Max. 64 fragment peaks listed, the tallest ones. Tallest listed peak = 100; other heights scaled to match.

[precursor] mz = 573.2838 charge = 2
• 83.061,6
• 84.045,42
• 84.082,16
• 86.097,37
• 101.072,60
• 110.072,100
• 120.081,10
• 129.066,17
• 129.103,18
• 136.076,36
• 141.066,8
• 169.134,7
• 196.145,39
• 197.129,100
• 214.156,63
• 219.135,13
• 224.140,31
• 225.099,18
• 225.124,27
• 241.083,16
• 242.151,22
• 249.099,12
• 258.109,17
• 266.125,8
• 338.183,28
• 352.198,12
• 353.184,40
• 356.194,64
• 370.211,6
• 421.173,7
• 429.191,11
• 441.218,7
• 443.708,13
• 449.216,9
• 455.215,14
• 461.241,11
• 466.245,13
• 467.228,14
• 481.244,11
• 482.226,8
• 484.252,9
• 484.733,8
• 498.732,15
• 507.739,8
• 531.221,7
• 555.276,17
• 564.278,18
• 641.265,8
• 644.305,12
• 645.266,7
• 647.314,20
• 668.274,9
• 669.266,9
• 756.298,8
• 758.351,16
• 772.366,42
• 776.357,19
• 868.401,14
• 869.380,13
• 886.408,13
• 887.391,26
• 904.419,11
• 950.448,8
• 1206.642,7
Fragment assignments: 219.135 is y2 +SL | 356.194 is y3 +H | 484.252 is y4 +Q | 647.314 is y5 +Y | 776.357 is y6 +E | 904.419 is y7 +Q | 242.151 is b2 +QL | 370.211 is b3 +Q | 507.739 is b8++ | 338.183 is y3-H2O | 466.245 is y4-H2O | 467.228 is y4-NH3 | 758.351 is y6-H2O | 886.408 is y7-H2O | 887.391 is y7-NH3 | 443.708 is y7-H2O++ | 224.140 is b2-H2O | 225.124 is b2-NH3 | 352.198 is b3-H2O | 353.184 is b3-NH3 | 481.244 is b4-H2O | 482.226 is b4-NH3 | 644.305 is b5-H2O | 772.366 is b6-H2O | 455.215 is b7-H2O++ | 498.732 is b8-H2O++ | 101.072 is a1 | 214.156 is a2 | 564.278 is precursor-H2O++ | 225.099 is int(HS) | 258.109 is int(QE) | 266.125 is int(QH) | 421.173 is int(QEY) | 429.191 is int(YQH) | 84.045 is immonium E-H2O | 86.097 is immonium L/I | 110.072 is immonium H | 136.076 is immonium Y
Proposed peptides:
1. QLQEYQHSL	near certain, 99%
Mods: none
Formula: C50H76N14O17
Bonds covered: 7 of 8
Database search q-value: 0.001
Source protein: Rho guanine nucleotide exchange factor 28 (ARHGEF28, Q8N1W1)
Protein positions: 1496-1504
Taxon: Homo sapiens
Measured neutral mass: 1144.553 Da
Order not fixed by the main ion series: Q1-L2

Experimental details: Sample: Homo sapiens. Sample conditions: extract: MHC class I immunoprecipitated peptides. A protease was not used on the sample before the peptides were measured. Source instrument: orbitrap.